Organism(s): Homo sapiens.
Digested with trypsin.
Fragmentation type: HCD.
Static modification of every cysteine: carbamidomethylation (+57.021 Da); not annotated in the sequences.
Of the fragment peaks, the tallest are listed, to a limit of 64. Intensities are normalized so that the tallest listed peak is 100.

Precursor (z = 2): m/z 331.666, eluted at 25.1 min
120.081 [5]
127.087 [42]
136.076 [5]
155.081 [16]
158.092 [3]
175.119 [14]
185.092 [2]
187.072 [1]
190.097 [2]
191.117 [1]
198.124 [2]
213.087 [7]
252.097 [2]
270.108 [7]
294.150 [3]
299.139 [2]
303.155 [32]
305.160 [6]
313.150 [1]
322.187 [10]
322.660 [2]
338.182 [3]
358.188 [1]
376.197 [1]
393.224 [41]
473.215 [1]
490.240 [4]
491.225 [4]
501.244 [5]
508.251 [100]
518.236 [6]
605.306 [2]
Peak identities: 120.08 [imm(F)]; 127.09 [a2]; 155.08 [b2]; 158.09 [y1-NH3]; 175.12 [y1]; 185.09 [internal PD-CO]; 187.07 [internal DA]; 213.09 [internal PD]; 252.10 [b3-H2O]; 270.11 [b3]; 294.15 [y5-H2O^2+]; 303.16 [y5^2+]; 305.16 [y2-NH3]; 322.19 [y2]; 322.66 [precursor-H2O^2+]; 376.20 [y3-NH3]; 393.22 [y3]; 490.24 [y4-H2O]; 491.23 [y4-NH3]; 508.25 [y4]; 605.31 [y5]
Best match: GPDAFR
Reliability: 0.99
Other contenders: none found
PTMs: none; Elemental formula: C29H43N9O9; Matched intensity: 91%; Cleavages seen: 5 of 5; Protein's organism: Homo sapiens; Observed mass: 661.317 Da; Residues the ladder does not order: none